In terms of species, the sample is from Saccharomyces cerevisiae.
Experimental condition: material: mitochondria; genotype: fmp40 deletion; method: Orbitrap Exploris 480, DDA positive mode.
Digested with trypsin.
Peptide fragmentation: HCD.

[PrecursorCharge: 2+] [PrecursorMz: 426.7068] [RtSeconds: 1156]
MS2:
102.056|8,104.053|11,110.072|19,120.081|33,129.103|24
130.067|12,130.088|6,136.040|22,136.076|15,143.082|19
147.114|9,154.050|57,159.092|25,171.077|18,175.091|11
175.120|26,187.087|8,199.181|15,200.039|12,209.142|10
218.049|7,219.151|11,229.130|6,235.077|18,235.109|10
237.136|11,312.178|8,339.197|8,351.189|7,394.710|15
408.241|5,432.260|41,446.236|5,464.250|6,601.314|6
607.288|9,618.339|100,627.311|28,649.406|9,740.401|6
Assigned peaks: {"M immonium": 104.05, "W immonium": 159.09, "b2-CH4SO": 171.08, "y1": 175.12, "b2": 235.08, "y4": 432.26, "y5-NH3": 601.31, "y5": 618.34}
Peptide: SM(+15.99)WGTVR (fairly high)
Modifications: oxidation on M2 | Formula: C36H57N11O11S | Precursor error: +3.6 ppm | Explained intensity: 36% | Bond coverage: 3 of 6 | Protein match: Large ribosomal subunit protein uL6m (MRPL6, P32904) | Observed mass: 851.399 Da